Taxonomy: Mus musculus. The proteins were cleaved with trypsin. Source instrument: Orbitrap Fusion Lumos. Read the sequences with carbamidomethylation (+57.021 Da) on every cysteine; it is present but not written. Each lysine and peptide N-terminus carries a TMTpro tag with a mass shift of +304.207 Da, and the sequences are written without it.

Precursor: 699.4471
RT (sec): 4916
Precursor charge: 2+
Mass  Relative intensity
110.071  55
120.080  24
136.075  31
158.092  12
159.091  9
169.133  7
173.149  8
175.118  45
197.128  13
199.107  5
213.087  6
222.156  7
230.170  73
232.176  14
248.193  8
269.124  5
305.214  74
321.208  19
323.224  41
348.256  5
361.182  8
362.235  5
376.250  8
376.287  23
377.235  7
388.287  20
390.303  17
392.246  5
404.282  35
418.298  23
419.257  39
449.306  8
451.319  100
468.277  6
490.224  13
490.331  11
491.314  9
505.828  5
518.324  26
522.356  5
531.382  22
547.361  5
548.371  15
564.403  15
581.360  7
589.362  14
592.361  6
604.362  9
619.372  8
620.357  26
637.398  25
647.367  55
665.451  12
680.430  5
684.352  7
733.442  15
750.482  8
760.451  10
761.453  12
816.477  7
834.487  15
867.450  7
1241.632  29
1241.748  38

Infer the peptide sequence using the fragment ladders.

The neutral mass of the precursor (m/z 699.4471, 2+) is 1396.880 Da.

y-ion ladder, read starting at the C-terminus, from H2O plus a proton (19.018):
y1 451.319: +432.301 = K(+304.21)
y2 564.403: +113.084 = L/I
y3 665.451: +101.048 = T
Remaining mass between the last y ion and MH+: 732.44 = an open gap

From a start of one proton (1.007), the b ions read from the N-terminal end:
b1 404.282: +403.275 = V with the terminal +304.21
b2 491.314: +87.032 = S
b3 620.357: +129.043 = E
b4 733.442: +113.085 = L/I
b5 834.487: +101.045 = T
Step from the final b ion to the whole peptide (MH+ - H2O): 545.39 = possibly K(+304.21) + L/I (order not shown)

The peptide comes out as VSELTLK, calculated mass 1396.879 Da. The ladders do not distinguish L from I.

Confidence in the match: secure, 99%
Peak annotations: 305.214 = cleaved tag, 376.287 = a1, 404.282 = b1, 451.319 = y1, 491.314 = b2, 564.403 = y2, 592.361 = a3, 620.357 = b3, 665.451 = y3, 733.442 = b4, 816.477 = b5-H2O, 834.487 = b5